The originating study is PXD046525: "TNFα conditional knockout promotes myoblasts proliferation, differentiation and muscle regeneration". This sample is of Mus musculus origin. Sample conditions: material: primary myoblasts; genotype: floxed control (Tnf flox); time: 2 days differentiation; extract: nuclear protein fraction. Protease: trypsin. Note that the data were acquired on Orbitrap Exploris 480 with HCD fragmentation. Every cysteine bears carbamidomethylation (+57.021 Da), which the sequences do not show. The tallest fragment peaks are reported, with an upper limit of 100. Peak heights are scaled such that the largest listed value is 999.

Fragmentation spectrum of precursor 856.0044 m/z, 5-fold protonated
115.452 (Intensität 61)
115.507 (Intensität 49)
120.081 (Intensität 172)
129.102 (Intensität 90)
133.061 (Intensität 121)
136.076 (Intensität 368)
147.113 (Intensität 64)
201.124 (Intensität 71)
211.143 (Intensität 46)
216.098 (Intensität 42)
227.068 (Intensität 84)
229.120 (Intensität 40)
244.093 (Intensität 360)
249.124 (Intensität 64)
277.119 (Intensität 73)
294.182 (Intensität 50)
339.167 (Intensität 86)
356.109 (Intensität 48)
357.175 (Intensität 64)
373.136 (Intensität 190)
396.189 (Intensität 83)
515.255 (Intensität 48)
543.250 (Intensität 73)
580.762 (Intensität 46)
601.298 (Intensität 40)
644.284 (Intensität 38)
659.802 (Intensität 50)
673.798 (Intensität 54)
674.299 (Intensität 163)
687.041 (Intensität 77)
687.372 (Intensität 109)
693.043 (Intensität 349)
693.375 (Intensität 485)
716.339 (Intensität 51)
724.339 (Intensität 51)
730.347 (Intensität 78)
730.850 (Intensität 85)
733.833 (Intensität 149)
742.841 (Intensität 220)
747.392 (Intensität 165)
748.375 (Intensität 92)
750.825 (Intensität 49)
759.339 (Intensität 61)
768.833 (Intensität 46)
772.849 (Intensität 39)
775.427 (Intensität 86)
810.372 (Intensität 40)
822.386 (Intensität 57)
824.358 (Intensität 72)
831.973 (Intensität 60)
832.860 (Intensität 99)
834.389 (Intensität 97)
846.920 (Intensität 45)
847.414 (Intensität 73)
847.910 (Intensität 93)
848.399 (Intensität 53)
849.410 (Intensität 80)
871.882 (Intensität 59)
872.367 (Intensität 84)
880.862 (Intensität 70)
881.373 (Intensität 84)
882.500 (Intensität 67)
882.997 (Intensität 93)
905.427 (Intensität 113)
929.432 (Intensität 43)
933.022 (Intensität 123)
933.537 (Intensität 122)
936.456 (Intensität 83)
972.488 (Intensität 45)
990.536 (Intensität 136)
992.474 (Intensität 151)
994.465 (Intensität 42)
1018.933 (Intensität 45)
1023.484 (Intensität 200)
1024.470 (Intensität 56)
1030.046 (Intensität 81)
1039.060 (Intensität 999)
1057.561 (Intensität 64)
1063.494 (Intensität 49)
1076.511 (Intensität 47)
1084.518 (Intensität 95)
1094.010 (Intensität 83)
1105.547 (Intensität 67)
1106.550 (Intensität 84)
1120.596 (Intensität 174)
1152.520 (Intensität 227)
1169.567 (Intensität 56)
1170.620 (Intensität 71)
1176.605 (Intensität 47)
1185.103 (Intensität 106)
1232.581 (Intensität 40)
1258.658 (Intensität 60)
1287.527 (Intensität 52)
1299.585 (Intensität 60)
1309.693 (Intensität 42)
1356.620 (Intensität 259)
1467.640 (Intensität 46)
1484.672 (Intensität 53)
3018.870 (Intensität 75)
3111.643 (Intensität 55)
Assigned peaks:
  147.11 y1 +K
  775.43 y13++
  831.97 y14++ +I
  882.50 y15++ +T
  933.02 y16++ +T
  990.54 y17++ +D
  1039.06 y18++ +P
  693.04 y18+++
  1120.60 y19++ +Y
  747.39 y19+++
  1185.10 y20++ +E
  1258.66 y21++ +F
  244.09 b2 +DQ
  373.14 b3 +E
  880.86 b15++
  1018.93 b17++ +FE
  129.10 y1-H2O
  1030.05 y18-H2O++
  1176.61 y20-NH3++
  227.07 b2-NH3
  356.11 b3-NH3
  216.10 a2
  120.08 F immonium
  136.08 Y immonium
  693.38 y18+++ M+1
  883.00 y15++ M+1
Sequence: DQEPIGEMKEEEEDTFEYPDTTIDLSHLQSQRPLQK - strong, 90%
Mods: none | Calculated mass: 4274.9801 Da | Matched intensity: 44% | Protein match: Ribosome quality control complex subunit NEMF (Nemf, Q8CCP0) | Location: 749-784 | Measured neutral mass: 4274.986 Da | Residues the ladder does not order: D1-Q2, P4-T15, D24-Q35